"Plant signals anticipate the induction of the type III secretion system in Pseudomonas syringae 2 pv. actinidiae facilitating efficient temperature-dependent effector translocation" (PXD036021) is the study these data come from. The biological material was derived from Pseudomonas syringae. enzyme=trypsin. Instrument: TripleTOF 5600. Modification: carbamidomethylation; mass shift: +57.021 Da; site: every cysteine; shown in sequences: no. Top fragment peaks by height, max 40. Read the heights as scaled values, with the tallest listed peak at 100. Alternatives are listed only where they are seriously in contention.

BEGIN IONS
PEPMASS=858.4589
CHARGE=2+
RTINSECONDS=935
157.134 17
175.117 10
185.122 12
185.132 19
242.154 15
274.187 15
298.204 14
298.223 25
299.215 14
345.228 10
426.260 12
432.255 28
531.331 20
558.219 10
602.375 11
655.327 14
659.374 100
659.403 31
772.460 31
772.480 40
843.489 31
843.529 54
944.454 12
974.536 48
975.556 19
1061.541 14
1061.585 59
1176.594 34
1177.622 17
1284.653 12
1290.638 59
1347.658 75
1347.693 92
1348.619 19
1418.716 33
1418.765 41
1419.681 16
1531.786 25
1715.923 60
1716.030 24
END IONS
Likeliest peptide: ALLAGNDSMALGAVSAVR
Est. probability: 99%
Alternative assignments: none in contention
PTMs: none; Elemental formula: C72H126N22O24S; Theoretical neutral mass: 1714.9036 Da; Mass error: -0.2 ppm; Matched intensity: 56%; Bonds covered: 15 of 17; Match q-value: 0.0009; Measured neutral mass: 1714.903 Da; Order not shown by the fragments: A1-L2, G12-A13
Assignments: 157.13 [a(2)]; 175.12 [y(1)]; 185.13 [b(2)]; 274.19 [y(2)]; 345.23 [y(3)]; 426.26 [b(5)]; 432.26 [y(4)]; 531.33 [y(5)]; 655.33 [b(7)]; 659.37 [y(7)]; 772.46 [y(8)]; 843.49 [y(9)]; 944.45 [b(10)]; 974.54 [y(10)]; 1061.59 [y(11)]; 1176.59 [y(12)]; 1284.65 [b(14)]; 1290.64 [y(13)]; 1347.66 [y(14)]; 1418.72 [y(15)]; 1531.79 [y(16)]